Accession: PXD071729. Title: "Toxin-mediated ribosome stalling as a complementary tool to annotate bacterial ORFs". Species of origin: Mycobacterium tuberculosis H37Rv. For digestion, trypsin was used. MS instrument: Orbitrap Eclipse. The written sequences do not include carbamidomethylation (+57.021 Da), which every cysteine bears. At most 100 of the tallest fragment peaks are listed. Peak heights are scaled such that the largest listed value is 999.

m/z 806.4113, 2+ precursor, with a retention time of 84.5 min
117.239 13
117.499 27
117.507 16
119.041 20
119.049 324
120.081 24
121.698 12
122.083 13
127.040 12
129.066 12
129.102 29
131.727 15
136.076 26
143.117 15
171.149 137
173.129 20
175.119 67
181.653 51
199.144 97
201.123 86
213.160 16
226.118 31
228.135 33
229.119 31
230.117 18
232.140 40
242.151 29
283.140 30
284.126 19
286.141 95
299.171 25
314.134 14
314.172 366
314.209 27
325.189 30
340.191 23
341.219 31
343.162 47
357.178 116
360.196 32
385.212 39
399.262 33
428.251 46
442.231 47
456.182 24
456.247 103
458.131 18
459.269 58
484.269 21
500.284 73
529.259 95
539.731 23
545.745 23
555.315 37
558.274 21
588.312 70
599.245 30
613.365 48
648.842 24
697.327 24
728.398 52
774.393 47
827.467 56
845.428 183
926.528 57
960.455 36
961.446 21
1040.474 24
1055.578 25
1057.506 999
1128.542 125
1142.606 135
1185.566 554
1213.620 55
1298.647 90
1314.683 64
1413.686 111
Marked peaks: {"y1 +R": 175.119, "y2 +G": 232.140, "y3 +Q": 360.196, "y4 +V": 459.269, "y5 +E": 588.312, "y6 +W": 774.393, "y7 +A": 845.428, "y8 +D": 960.455, "y9 +P": 1057.506, "y9++": 529.259, "y10 +A": 1128.542, "y11 +G": 1185.566, "y12 +I": 1298.647, "y13 +D": 1413.686, "b2 +VV": 199.144, "b3 +D": 314.172, "b6 +IGA": 555.315, "y9-NH3": 1040.474, "a2": 171.149, "internal-GA": 129.066, "internal-DI-CO": 201.123, "internal-GAP": 226.118, "internal-VQ": 228.135, "internal-DI": 229.119, "internal-IGA": 242.151, "internal-APD": 284.126, "internal-DIG": 286.141, "internal-EVQ": 357.178, "internal-PDAWE": 599.245}
Putative peptide: VVDIGAPDAWEVQGR
Confidence in the match: firm, 99%
Calculated monoisotopic mass: 1610.8053 Da
Share of listed intensity explained: 66%
Bonds covered: 13 of 14
Organism: Mycobacterium tuberculosis